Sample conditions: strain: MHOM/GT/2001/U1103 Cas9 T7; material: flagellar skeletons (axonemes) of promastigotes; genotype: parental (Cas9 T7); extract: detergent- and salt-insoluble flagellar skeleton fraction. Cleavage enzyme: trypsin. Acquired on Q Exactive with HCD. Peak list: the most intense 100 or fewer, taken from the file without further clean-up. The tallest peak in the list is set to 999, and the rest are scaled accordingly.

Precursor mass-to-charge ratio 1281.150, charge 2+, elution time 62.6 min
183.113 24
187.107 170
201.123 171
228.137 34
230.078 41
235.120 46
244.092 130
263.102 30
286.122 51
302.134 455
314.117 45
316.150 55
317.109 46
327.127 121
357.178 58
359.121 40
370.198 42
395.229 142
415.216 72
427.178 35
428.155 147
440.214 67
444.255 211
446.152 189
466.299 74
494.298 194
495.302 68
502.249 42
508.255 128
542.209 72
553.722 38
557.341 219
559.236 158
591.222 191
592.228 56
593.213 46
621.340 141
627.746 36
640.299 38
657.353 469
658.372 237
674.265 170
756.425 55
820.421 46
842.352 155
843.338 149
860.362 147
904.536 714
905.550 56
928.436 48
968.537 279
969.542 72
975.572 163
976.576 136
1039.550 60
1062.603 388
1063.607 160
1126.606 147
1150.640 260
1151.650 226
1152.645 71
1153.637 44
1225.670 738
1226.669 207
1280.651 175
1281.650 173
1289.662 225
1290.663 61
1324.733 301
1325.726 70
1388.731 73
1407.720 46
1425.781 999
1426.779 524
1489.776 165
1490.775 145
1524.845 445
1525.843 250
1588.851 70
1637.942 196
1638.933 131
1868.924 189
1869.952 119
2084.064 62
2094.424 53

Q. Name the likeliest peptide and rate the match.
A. SVDISDNELVTVYSAPHIISVM(+15.99)R, high

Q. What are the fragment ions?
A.
- 508.255: y4
- 621.340: y5
- 968.537: y8
- 1126.606: y10
- 1289.662: y11
- 1388.731: y12
- 1489.776: y13
- 1588.851: y14
- 187.107: b2
- 302.134: b3
- 415.216: b4
- 502.249: b5
- 860.362: b8
- 444.255: y4-CH4SO
- 557.341: y5-CH4SO
- 904.536: y8-CH4SO
- 975.572: y9-CH4SO
- 1062.603: y10-CH4SO
- 1225.670: y11-CH4SO
- 1324.733: y12-CH4SO
- 1425.781: y13-CH4SO
- 1524.845: y14-CH4SO
- 1637.942: y15-CH4SO
- 842.352: b8-H2O
- 843.338: b8-NH3
- 316.150: internal-DIS
- 317.109: internal-SDN
- 357.178: internal-NEL
- 359.121: internal-DNE
- 446.152: internal-SDNE
- 969.542: y8 M+1
- 976.576: y9-CH4SO M+1
- 1063.607: y10-CH4SO M+1
- 1226.669: y11-CH4SO M+1
- 1290.663: y11 M+1
- 1325.726: y12-CH4SO M+1
- 1426.779: y13-CH4SO M+1
- 1490.775: y13 M+1
- 1525.843: y14-CH4SO M+1
- 1638.933: y15-CH4SO M+1

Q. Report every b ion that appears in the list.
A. b2, b3, b4, b5 and b8.

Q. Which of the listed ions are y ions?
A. y4, y5, y8, y10, y11, y12, y13 and y14.

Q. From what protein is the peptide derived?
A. EF-hand domain-containing protein (LMXM_24_1560, E9AX01), residues 110 to 132.

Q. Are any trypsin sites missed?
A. Missed sites: 0.